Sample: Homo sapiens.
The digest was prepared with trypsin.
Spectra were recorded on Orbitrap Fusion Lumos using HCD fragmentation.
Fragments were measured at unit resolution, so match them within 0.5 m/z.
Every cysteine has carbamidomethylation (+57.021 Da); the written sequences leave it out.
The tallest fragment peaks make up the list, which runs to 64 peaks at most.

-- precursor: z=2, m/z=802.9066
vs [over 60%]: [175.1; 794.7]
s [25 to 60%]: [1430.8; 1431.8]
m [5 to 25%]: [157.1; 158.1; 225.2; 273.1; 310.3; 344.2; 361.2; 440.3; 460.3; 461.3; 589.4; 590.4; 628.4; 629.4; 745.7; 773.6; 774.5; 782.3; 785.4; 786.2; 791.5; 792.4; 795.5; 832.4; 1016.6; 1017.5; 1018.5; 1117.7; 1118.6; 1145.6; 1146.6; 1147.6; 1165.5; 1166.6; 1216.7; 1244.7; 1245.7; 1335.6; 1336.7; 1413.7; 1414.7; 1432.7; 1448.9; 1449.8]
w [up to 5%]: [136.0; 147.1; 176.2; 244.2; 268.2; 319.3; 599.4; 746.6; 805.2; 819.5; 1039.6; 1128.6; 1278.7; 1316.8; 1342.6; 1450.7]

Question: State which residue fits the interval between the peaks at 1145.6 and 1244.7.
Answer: It works out to 99.1, which fits valine (V) (residue mass 99.1).

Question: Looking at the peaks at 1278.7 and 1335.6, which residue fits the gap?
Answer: Taking the difference yields 56.9, in agreement with glycine (G), residue mass 57.0.

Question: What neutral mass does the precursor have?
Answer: 1603.799 Da, found by subtracting 1.00728 from the m/z and multiplying the difference by 2.

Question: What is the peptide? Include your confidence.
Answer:
- RIGIFGENEEVADR (confidence 0.99)

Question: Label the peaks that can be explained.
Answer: 157.1 y1-H2O, 158.1 y1-NH3, 175.1 y1, 273.1 y2-NH3, 310.3 b3-NH3, 344.2 y3-NH3, 361.2 y3, 440.3 b4, 460.3 y4, 461.3 y4 isotope, 589.4 y5, 590.4 y5 isotope, 773.6 b7, 774.5 b7 isotope, 832.4 y7, 1016.6 b9, 1018.5 y9, 1117.7 a10, 1128.6 b10-NH3, 1145.6 b10, 1146.6 b10 isotope, 1165.5 y10, 1166.6 y10 isotope, 1216.7 a11, 1244.7 b11, 1278.7 y11, 1335.6 y12, 1336.7 y12 isotope, 1413.7 b13-NH3, 1414.7 b13-NH3 isotope, 1430.8 b13, 1431.8 y13-NH3, 1432.7 y13-NH3 isotope, 1448.9 y13, 1449.8 y13 isotope